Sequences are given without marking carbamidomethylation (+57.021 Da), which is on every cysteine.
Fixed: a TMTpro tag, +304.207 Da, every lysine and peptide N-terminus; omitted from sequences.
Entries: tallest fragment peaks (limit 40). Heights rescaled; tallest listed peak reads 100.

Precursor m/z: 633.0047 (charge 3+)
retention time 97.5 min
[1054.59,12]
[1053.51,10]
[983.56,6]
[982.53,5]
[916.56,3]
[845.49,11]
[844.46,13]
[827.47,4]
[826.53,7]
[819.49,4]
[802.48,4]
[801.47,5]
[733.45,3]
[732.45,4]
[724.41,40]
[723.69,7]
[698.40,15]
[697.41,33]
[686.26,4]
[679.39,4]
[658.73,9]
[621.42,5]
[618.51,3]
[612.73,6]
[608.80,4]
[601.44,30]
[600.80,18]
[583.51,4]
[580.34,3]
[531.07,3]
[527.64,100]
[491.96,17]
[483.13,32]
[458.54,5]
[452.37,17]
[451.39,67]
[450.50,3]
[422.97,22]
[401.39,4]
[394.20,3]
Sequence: NALESYAFN[+0.9840]MK, 95%
Formula: C73[13C]14H135N15[15N]4O25S
Calculated mass: 1895.9948 Da
Precursor mass error: -1.3 ppm
Explained intensity: 65%
Neutral mass: 1895.992 Da
Explained peaks:
[1054.59,12] = n/a
[1053.51,10] = b7
[983.56,6] = n/a
[982.53,5] = b6
[916.56,3] = n/a
[845.49,11] = n/a
[844.46,13] = y4
[827.47,4] = n/a
[826.53,7] = y4-H2O
[819.49,4] = b5
[802.48,4] = n/a
[801.47,5] = b5-H2O
[733.45,3] = n/a
[732.45,4] = b4
[724.41,40] = n/a
[723.69,7] = n/a
[698.40,15] = y3 isotope
[697.41,33] = y3
[686.26,4] = n/a
[679.39,4] = y3-H2O
[658.73,9] = b9++
[621.42,5] = n/a
[618.51,3] = n/a
[612.73,6] = n/a
[608.80,4] = n/a
[601.44,30] = n/a
[600.80,18] = b8++
[583.51,4] = y7++
[580.34,3] = n/a
[531.07,3] = n/a
[527.64,100] = b7++
[491.96,17] = b6++
[483.13,32] = n/a
[458.54,5] = n/a
[452.37,17] = y1 isotope
[451.39,67] = y1
[450.50,3] = n/a
[422.97,22] = y4++
[401.39,4] = b5-H2O++
[394.20,3] = n/a

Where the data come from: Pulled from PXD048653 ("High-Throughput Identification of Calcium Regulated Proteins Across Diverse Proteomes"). Taxonomy: Homo sapiens. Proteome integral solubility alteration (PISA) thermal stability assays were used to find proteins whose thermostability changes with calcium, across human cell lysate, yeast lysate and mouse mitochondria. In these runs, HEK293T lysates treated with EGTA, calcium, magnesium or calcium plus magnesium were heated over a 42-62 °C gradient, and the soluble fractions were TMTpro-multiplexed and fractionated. Sample details: strain: HEK293T; material: cell lysate, soluble fraction after heating; treatment: thermal gradient 42-62 °C (PISA); fraction: 3. Enzymatic digestion was performed using trypsin. MS2 spectra: CID, acquired on Orbitrap Eclipse. Low-resolution MS/MS; allow 0.5 m/z on fragment masses.